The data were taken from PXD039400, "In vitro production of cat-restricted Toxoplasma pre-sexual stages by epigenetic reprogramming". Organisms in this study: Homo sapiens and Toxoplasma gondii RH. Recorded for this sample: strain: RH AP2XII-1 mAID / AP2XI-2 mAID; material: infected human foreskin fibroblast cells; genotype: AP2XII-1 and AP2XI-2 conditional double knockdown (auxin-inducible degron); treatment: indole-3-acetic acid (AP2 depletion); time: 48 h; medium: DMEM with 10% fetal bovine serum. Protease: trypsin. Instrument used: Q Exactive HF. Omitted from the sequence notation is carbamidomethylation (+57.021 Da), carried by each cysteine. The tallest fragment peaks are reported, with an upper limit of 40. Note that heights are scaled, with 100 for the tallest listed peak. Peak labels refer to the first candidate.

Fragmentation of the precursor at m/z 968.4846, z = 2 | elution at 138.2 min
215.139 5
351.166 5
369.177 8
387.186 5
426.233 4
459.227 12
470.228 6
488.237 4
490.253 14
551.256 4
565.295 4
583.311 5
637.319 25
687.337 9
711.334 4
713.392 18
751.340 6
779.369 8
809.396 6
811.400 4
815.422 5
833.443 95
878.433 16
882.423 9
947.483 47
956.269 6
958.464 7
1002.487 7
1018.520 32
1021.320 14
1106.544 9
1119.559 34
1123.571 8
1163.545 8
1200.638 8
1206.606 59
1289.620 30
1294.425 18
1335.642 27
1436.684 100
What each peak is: {"215.139": "a2", "369.177": "b4-H2O", "387.186": "b4", "459.227": "int PVFD", "490.253": "y4", "583.311": "b6-H2O", "637.319": "y5", "687.337": "int PVFDVE", "815.422": "y7-H2O", "833.443": "y7", "947.483": "y8", "1018.520": "y9", "1119.559": "y10", "1206.606": "y11", "1335.642": "y12", "1436.684": "y13"}
Potential peptides:
1. EISGLTESTANPVFDVEK [99%]
Modified residues: none
Theoretical neutral mass: 1934.9473 Da
Precursor error: +3.8 ppm
Explained intensity: 69%
Bond coverage: 10 of 17
Species: Toxoplasma gondii
Precursor neutral mass: 1934.955 Da
Stretches of unproven order: E1-G4, P12-V13, D15-K18